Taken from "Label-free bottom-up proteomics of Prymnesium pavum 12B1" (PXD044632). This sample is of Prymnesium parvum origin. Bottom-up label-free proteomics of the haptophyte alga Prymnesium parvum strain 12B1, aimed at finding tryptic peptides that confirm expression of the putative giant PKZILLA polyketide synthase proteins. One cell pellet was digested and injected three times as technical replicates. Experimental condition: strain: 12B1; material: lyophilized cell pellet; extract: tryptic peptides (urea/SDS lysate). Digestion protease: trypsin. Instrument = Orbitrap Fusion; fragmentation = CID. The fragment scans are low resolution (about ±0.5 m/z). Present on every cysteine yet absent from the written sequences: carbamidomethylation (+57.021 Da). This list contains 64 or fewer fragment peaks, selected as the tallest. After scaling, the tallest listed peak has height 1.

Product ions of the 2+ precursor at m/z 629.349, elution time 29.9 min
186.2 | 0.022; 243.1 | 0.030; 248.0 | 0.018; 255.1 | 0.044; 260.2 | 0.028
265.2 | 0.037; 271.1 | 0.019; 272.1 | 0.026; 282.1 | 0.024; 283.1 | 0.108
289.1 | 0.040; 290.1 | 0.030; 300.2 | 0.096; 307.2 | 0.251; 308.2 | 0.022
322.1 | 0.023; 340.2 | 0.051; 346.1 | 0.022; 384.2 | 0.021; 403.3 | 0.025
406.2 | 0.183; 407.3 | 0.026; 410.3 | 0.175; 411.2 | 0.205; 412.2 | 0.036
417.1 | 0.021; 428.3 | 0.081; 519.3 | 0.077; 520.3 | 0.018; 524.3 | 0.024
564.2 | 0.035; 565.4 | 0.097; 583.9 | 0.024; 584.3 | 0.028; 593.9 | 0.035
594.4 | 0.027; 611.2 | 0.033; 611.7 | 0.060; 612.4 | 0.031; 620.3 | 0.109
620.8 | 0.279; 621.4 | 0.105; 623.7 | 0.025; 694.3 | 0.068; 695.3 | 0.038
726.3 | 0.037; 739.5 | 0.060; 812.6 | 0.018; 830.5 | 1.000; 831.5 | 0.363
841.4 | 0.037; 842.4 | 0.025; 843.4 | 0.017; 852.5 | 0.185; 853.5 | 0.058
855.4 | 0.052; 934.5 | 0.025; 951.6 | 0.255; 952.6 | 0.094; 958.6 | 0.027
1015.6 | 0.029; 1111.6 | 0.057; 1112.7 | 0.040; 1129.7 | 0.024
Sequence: AGNGKPTLIVCK
Estimated confidence: confident
Also possible: n/a
Elemental formula: C54H96N16O16S
Theoretical neutral mass: 1256.6911 Da
Share of listed intensity explained: 73%
Cleavages seen: 8 of 11
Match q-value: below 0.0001
Protein's organism: Prymnesium parvum
Observed mass: 1256.683 Da
Order not fixed by the main ion series: P6-L8, C11-K12
Fragment assignments:
307.2,y2
406.2,y3
519.3,y4
830.5,y7
958.6,y8
1015.6,y9
1129.7,y10
565.4,y10^2+
593.9,y11^2+
243.1,b3
300.2,b4
428.3,b5
739.5,b8
852.5,b9
951.6,b10
289.1,y2-18
812.6,y7-18
282.1,b4-18
283.1,b4-17
410.3,b5-18
411.2,b5-17
934.5,b10-17
272.1,a4
620.3,precursor-18^2+
407.3,y3 isotope
412.2,b5-17 isotope
520.3,y4 isotope
831.5,y7 isotope
853.5,b9 isotope
952.6,b10 isotope